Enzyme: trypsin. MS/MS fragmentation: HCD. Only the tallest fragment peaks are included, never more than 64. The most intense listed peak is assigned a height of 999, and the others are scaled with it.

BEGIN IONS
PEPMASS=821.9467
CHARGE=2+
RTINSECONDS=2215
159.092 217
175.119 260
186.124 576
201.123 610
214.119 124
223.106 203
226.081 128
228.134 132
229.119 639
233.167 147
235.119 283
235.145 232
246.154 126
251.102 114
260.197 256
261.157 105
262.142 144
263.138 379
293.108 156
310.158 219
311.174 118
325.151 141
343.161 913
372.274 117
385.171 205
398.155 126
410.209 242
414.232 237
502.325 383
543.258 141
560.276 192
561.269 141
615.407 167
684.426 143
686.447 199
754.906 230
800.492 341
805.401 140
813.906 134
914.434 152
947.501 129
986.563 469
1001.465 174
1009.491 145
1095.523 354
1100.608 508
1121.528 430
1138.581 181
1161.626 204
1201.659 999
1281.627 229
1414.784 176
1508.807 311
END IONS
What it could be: {"VENVTNWNAIEILK": "99%"}
PTMs: none
Theoretical neutral mass: 1641.8726 Da
Precursor error: +3.8 ppm
Intensity explained: 49%
Matched peaks:
159.092: imm W
186.124: int. NV-28
201.123: a(2)
214.119: int. NV
229.119: b(2)
260.197: y(2)
325.151: b(3)-18
343.161: b(3)
502.325: y(4)
615.407: y(5)
686.447: y(6)
800.492: y(7)
986.563: y(8)
1100.608: y(9)
1201.659: y(10)
1414.784: y(12)